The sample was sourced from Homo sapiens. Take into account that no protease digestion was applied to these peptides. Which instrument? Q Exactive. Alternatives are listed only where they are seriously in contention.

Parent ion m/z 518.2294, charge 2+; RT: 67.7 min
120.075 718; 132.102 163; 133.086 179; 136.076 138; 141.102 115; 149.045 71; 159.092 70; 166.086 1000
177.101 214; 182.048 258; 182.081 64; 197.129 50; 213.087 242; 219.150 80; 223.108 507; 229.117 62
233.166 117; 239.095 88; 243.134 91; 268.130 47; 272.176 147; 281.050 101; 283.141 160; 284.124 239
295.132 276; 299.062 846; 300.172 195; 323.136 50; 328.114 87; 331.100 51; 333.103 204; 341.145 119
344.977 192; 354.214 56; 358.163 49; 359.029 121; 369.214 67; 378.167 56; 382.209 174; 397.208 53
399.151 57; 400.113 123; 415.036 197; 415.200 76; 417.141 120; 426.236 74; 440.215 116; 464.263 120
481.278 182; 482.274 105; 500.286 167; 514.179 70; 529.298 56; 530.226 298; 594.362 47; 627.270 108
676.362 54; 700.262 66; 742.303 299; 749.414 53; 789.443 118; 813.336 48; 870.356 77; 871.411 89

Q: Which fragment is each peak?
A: immonium W (159.092); y1 (166.086); y2 (223.108); a2 (272.176); PDA internal (284.124); b2 (300.172); DDP internal (328.114); PDAG internal (341.145); DPDA internal (399.151); b3 (415.200); WDD internal (417.141); b4 (530.226); b5 (627.270); b6 (742.303); b7 (813.336); b8 (870.356)

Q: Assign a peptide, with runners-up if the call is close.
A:
#1 IWDDPDAGF	very strong

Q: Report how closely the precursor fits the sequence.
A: The theoretical value, m/z 518.2245, yields a relative error of +9.4 ppm.